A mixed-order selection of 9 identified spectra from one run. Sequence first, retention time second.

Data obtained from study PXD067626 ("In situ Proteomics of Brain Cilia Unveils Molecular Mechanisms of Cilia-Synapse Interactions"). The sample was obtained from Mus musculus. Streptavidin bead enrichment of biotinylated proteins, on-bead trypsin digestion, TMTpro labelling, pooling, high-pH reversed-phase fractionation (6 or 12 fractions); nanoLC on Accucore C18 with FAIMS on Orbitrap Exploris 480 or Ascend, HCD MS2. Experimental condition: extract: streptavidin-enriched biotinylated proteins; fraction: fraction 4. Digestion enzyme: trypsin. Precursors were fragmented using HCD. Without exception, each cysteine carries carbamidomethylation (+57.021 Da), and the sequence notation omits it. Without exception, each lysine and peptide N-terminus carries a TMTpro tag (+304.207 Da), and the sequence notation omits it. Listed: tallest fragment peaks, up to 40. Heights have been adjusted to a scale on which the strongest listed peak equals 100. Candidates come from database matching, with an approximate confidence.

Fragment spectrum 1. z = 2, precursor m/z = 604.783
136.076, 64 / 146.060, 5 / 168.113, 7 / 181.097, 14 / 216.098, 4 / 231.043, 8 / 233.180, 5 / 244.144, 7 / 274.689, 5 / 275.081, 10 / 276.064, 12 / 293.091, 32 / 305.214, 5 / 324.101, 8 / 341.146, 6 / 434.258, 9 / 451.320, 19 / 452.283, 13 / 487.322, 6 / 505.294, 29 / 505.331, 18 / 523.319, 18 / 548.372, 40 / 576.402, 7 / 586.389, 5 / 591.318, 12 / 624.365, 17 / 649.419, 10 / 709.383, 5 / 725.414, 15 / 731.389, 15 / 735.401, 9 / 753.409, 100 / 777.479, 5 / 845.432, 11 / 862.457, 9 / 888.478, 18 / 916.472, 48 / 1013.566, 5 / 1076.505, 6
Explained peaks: 293.09 is y2 +CN, 452.28 is b1 +F, 523.32 is b2 +A, 624.37 is b3 +T, 753.41 is b4 +E, 916.47 is b5 +Y, 1076.51 is b6 +C, 275.08 is y2-H2O, 276.06 is y2-NH3, 735.40 is b4-H2O, 725.41 is a4, 888.48 is a5, 324.10 is int. YC, 136.08 is imm. Y, 305.21 is intact tag
Best hit: FATEYCN (almost certain, 99%)
Elution time: 37.2 minutes

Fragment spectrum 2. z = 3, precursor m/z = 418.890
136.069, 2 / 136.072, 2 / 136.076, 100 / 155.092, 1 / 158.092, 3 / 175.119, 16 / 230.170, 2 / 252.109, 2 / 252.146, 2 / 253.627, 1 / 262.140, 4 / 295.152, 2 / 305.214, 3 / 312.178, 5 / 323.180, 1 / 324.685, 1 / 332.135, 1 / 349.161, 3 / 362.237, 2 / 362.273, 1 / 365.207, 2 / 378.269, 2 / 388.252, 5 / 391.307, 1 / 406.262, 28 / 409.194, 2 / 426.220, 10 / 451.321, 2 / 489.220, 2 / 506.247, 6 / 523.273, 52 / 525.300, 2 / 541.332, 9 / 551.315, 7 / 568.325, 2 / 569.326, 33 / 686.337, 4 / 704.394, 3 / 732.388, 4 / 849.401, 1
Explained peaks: 175.12 is y1 +R, 312.18 is y2 +H, 426.22 is y3 +N, 523.27 is y4 +P, 262.14 is y4++, 686.34 is y5 +Y, 849.40 is y6 +Y, 406.26 is b1 +T, 569.33 is b2 +Y, 732.39 is b3 +Y, 158.09 is y1-NH3, 295.15 is y2-NH3, 409.19 is y3-NH3, 506.25 is y4-NH3, 253.63 is y4-NH3++, 551.32 is b2-H2O, 378.27 is a1, 541.33 is a2, 704.39 is a3, 252.11 is int. NH, 349.16 is int. PNH, 136.08 is imm. Y, 305.21 is intact tag
Best hit: TYYPNHR (almost certain, 99%)
Elution time: 12.5 minutes

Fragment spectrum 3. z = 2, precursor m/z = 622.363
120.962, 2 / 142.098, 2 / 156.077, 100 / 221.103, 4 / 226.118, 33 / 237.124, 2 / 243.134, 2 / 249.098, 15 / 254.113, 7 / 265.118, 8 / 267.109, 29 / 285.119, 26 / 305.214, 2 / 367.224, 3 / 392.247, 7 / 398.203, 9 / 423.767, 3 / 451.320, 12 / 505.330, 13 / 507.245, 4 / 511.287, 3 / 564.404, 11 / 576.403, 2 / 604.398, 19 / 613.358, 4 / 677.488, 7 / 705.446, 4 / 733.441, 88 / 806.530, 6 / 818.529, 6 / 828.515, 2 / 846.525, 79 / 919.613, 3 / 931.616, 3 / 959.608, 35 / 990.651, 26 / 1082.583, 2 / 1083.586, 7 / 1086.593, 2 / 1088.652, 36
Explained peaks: 156.08 is y1 +H, 285.12 is y2 +E, 398.20 is y3 +I, 511.29 is y4 +I, 392.25 is b1 +S, 505.33 is b2 +L, 604.40 is b3 +V, 733.44 is b4 +E, 846.53 is b5 +I, 959.61 is b6 +I, 1088.65 is b7 +E, 267.11 is y2-H2O, 828.52 is b5-H2O, 576.40 is a3, 705.45 is a4, 818.53 is a5, 931.62 is a6, 613.36 is prec-H2O++, 243.13 is int. EI, 305.21 is intact tag
Best hit: SLVEIIEH (almost certain, 99%)
Elution time: 70.4 minutes

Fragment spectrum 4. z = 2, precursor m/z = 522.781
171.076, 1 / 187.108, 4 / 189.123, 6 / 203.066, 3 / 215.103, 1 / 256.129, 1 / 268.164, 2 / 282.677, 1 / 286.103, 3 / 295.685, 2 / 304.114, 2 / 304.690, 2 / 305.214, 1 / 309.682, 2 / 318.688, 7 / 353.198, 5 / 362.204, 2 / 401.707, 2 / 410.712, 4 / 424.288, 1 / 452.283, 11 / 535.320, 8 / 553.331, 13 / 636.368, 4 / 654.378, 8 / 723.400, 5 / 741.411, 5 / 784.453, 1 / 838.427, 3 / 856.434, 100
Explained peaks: 189.12 is y2 +VA, 452.28 is b1 +F, 553.33 is b2 +T, 654.38 is b3 +T, 741.41 is b4 +S, 856.43 is b5 +D, 535.32 is b2-H2O, 636.37 is b3-H2O, 723.40 is b4-H2O, 838.43 is b5-H2O, 424.29 is a1, 187.11 is int. DV-CO, 203.07 is int. SD, 215.10 is int. DV, 286.10 is int. TSD-H2O, 304.11 is int. TSD, 305.21 is intact tag
Best hit: FTTSDVA (almost certain, 98%)
Elution time: 40.5 minutes

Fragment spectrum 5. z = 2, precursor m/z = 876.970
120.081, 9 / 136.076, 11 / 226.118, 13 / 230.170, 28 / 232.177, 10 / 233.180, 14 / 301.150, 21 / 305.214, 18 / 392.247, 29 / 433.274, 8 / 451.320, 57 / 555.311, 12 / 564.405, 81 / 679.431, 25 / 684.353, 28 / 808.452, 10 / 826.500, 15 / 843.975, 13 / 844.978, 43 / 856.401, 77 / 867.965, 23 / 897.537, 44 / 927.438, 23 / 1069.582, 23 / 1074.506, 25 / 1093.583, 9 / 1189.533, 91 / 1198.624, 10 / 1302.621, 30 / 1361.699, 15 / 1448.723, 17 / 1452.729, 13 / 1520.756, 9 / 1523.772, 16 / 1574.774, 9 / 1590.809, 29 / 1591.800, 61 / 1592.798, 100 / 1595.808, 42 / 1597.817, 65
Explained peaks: 451.32 is y1 +K, 564.41 is y2 +L, 679.43 is y3 +D, 826.50 is y4 +F, 897.54 is y5 +A, 1069.58 is y7 +GD, 1198.62 is y8 +E, 1361.70 is y9 +Y, 392.25 is b1 +S, 555.31 is b2 +Y, 684.35 is b3 +E, 856.40 is b5 +GD, 927.44 is b6 +A, 1074.51 is b7 +F, 1189.53 is b8 +D, 1302.62 is b9 +L, 867.97 is prec-H2O++, 120.08 is imm. F, 136.08 is imm. Y, 305.21 is intact tag
Best hit: SYEGDAFDLK (almost certain, 99%)
Elution time: 61.8 minutes

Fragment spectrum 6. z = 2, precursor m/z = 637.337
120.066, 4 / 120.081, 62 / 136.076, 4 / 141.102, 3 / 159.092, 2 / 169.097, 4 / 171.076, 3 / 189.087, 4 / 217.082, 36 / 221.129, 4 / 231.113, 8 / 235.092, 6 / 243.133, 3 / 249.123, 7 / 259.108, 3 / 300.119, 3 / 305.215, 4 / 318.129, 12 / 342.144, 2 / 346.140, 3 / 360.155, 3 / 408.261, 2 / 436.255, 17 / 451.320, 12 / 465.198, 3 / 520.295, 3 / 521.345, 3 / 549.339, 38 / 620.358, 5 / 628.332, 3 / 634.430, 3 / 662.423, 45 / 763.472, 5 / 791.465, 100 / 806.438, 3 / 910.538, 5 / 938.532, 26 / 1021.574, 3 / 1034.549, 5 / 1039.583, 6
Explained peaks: 120.07 is y1 +T, 235.09 is y2 +D, 436.26 is b1 +M, 549.34 is b2 +L, 662.42 is b3 +L, 791.47 is b4 +E, 938.53 is b5 +F, 1039.58 is b6 +T, 217.08 is y2-H2O, 318.13 is y3-H2O, 465.20 is y4-H2O, 1021.57 is b6-H2O, 408.26 is a1, 521.35 is a2, 634.43 is a3, 763.47 is a4, 910.54 is a5, 628.33 is prec-H2O++, 221.13 is int. FT-CO, 231.11 is int. FT-H2O, 243.13 is int. LE, 249.12 is int. FT, 120.08 is imm. F, 305.22 is intact tag
Best hit: MLLEFTDT (almost certain, 99%)
Elution time: 79.1 minutes

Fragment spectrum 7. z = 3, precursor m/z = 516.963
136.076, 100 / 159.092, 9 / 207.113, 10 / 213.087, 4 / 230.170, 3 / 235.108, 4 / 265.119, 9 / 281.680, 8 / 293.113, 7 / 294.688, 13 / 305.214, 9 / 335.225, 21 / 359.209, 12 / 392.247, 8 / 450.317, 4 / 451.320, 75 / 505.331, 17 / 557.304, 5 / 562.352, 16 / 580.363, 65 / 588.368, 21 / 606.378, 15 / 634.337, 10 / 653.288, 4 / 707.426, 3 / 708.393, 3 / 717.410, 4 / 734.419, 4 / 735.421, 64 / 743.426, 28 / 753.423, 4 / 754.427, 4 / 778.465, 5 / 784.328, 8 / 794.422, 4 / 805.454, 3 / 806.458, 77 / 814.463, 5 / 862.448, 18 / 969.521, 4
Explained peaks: 451.32 is y1 +K, 580.36 is y2 +E, 743.43 is y3 +Y, 814.46 is y4 +A, 392.25 is b1 +S, 505.33 is b2 +L, 606.38 is b3 +T, 735.42 is b4 +E, 806.46 is b5 +A, 969.52 is b6 +Y, 562.35 is y2-H2O, 281.68 is y2-H2O++, 588.37 is b3-H2O, 717.41 is b4-H2O, 707.43 is a4, 778.47 is a5, 207.11 is int. AY-CO, 235.11 is int. AY, 265.12 is int. YE-CO, 293.11 is int. YE, 136.08 is imm. Y, 305.21 is intact tag
Best hit: SLTEAYEK (almost certain, 99%)
Elution time: 41.4 minutes

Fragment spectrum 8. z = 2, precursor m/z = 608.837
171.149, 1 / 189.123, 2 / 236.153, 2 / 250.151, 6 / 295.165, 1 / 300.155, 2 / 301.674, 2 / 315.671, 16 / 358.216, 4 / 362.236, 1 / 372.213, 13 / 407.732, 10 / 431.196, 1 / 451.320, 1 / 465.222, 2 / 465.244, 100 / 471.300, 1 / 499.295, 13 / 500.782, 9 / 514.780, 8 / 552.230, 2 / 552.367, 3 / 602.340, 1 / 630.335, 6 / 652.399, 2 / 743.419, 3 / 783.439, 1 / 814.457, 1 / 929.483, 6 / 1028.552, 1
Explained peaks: 189.12 is y2 +VA, 362.24 is b1 +G, 499.30 is b2 +H, 630.34 is b3 +M, 743.42 is b4 +L, 372.21 is b4++, 814.46 is b5 +A, 407.73 is b5++, 929.48 is b6 +D, 465.24 is b6++, 1028.55 is b7 +V, 514.78 is b7++, 471.30 is a2, 602.34 is a3, 300.16 is int. LAD, 431.20 is int. MLAD
Best hit: GHMLADVVA (almost certain, 99%)
Elution time: 52.2 minutes

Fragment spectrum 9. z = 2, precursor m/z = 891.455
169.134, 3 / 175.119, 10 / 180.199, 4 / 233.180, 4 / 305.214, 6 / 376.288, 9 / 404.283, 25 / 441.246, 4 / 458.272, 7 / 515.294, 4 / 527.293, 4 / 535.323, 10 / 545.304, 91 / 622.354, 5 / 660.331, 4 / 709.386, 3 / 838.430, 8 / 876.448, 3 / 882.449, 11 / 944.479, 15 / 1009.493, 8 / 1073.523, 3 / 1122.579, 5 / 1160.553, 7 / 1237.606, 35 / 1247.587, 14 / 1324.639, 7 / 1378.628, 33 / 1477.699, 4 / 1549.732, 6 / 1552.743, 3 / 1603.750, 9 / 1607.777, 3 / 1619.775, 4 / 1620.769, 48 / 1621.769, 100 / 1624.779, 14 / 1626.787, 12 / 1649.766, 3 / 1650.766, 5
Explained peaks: 175.12 is y1 +R, 458.27 is y4 +PVS, 545.30 is y5 +S, 660.33 is y6 +D, 944.48 is y9 +GNI, 1073.52 is y10 +E, 1160.55 is y11 +S, 1247.59 is y12 +S, 1378.63 is y13 +M, 404.28 is b1 +V, 535.32 is b2 +M, 622.35 is b3 +S, 709.39 is b4 +S, 838.43 is b5 +E, 1009.49 is b7 +GN, 1122.58 is b8 +I, 1237.61 is b9 +D, 1324.64 is b10 +S, 1607.78 is b13 +PVS, 441.25 is y4-NH3, 527.29 is y5-H2O, 376.29 is a1, 882.45 is prec-H2O++, 305.21 is intact tag
Best hit: VMSSEGNIDSPVSR (almost certain, 99%)
Elution time: 39.6 minutes